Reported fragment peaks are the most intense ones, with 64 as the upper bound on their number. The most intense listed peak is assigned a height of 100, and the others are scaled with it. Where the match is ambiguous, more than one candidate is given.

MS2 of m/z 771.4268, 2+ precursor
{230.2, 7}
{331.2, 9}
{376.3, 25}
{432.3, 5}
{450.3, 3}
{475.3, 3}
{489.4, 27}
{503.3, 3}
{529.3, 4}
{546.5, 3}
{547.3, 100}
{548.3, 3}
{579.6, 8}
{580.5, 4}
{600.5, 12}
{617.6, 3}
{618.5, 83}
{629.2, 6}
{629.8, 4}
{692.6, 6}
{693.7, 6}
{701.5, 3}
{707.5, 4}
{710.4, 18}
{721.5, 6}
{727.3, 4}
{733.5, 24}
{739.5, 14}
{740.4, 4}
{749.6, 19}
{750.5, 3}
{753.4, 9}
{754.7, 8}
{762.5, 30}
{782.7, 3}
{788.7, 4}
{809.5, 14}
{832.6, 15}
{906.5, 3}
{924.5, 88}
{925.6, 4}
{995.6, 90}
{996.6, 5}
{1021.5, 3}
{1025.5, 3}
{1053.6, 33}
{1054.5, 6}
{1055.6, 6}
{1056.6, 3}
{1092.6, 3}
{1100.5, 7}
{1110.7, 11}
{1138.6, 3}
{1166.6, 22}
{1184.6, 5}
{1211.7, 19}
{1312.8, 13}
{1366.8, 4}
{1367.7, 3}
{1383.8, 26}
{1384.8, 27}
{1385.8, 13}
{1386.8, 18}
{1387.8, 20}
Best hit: (tmt)-TTDYVDEIK(tmt)
Assignment confidence: confident
Mods: a TMT 6/10/11-plex tag on the N-terminus and a TMT 6/10/11-plex tag on K9; Theoretical neutral mass: 1540.8390 Da; Share of listed intensity explained: 70%; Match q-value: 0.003; Protein match: Synaptic vesicle membrane protein VAT-1 homolog (VAT1, Q99536); Protein positions: 242-250; Protein's organism: Homo sapiens; Neutral mass: 1540.839 Da; Order not fixed by the main ion series: none
Marked peaks: y1 (376.3); y2 (489.4); y3 (618.5); y4 (733.5); y5 (832.6); y6 (995.6); y7 (1110.7); y8 (1211.7); b1 (331.2); b2 (432.3); b3 (547.3); b4 (710.4); b5 (809.5); b6 (924.5); b7 (1053.6); b8 (1166.6); y3-H2O (600.5); y7-H2O (1092.6); b3-H2O (529.3); b6-H2O (906.5); a7 (1025.5); a8 (1138.6); parent-H2O^2+ (762.5); b3 13C (548.3); b6 13C (925.6); y6 13C (996.6); b7 13C (1054.5)

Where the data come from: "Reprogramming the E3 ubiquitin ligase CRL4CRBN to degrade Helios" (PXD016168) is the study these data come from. This one is from Homo sapiens. Experimental condition: run type: fraction series; strain: Jurkat; material: cells; health: T-cell acute lymphoblastic leukemia cell line; time: 4 hours; tmt channels: vehicle (DMSO) x3, ALV1 1 µM, ALV2 1 µM; fraction: 10. Proteins were subjected to digestion with trypsin. Precursors were fragmented using CID; instrument: Orbitrap Fusion Lumos. Fragment tolerance: 0.5 m/z.